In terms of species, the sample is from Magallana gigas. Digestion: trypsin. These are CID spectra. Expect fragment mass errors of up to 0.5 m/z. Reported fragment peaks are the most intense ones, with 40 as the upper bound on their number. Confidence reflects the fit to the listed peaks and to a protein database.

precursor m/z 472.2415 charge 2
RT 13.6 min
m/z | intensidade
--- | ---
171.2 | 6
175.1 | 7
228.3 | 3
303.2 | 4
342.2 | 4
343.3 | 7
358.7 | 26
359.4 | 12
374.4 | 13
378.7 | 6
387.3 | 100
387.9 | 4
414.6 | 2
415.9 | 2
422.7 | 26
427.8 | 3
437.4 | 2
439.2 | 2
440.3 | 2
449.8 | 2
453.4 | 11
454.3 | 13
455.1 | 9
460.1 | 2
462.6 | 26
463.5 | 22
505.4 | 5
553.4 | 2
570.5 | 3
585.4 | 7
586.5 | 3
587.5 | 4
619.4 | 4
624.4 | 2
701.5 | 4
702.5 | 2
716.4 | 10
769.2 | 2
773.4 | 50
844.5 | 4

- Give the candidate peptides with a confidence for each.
  1. VAGPNMAQR - 0.99

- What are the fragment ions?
  175.1 is y_1 | 303.2 is y_2 | 374.4 is y_3 | 505.4 is y_4 | 619.4 is y_5 | 716.4 is y_6 | 358.7 is y_6++ | 773.4 is y_7 | 387.3 is y_7++ | 844.5 is y_8 | 422.7 is y_8++ | 171.2 is b_2 | 228.3 is b_3 | 624.4 is b_7-NH3